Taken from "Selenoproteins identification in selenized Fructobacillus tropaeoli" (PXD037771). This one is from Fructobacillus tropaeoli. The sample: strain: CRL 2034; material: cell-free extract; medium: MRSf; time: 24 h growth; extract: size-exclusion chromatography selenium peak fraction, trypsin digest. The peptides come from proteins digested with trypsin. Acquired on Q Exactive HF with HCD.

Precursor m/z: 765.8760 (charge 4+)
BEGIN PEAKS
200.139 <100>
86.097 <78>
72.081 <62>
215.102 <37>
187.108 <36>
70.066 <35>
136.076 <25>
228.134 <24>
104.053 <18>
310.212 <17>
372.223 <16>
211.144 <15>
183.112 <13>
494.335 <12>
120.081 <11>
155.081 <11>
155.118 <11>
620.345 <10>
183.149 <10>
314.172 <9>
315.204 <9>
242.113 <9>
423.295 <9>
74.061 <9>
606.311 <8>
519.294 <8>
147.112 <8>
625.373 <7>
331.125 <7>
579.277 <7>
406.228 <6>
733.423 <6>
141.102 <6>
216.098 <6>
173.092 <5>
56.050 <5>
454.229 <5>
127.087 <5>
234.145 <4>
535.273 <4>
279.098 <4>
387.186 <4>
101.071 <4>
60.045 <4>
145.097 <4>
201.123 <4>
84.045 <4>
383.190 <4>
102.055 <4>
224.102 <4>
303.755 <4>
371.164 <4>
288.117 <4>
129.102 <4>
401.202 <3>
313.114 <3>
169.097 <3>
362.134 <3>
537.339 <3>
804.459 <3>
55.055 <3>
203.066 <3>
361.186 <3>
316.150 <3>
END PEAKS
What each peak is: 147.112 = y1 +K | 74.061 = y1++ | 234.145 = y2 +S | 406.228 = y4 +AT | 535.273 = y5 +E | 606.311 = y6 +A | 579.277 = y11++ | 228.134 = b2 +NI | 537.339 = b5 +PIV | 129.102 = y1-H2O | 200.139 = a2 | 127.087 = PG-CO internal | 141.102 = AP-CO internal | 145.097 = TA-CO internal | 155.081 = PG internal | 169.097 = AP internal | 173.092 = TA internal | 183.112 = SL-H2O internal | 183.149 = IP-CO internal | 201.123 = SL internal | 203.066 = DS internal | 211.144 = IP internal | 216.098 = SQ internal | 224.102 = PGS-H2O internal | 242.113 = PGS internal | 279.098 = YD internal | 288.117 = DTA internal | 310.212 = PIV internal | 313.114 = SQD-H2O internal | 316.150 = DSL internal | 331.125 = SQD internal | 387.186 = DSLA internal | 423.295 = IPIV internal | 494.335 = PIVLA internal | 625.373 = PIVLAM internal | 60.045 = S immonium | 70.066 = P immonium | 72.081 = V immonium | 84.045 = E-H2O immonium | 86.097 = L/I immonium | 101.071 = Q immonium | 102.055 = E immonium | 104.053 = M immonium | 120.081 = F immonium | 136.076 = Y immonium
Top candidate: NIPIVLAMYDTASQDSLAPGSFYAEATSK
Confidence: fairly confident
Modified residues: none | Formula: C136H210N32O46S | Monoisotopic mass: 3059.4798 Da | Precursor error: -1.6 ppm | Cleavages seen: 8 of 28 | Order not fixed by the main ion series: N1-I2, P3-V5, L6-A18, P19-Y23, A26-T27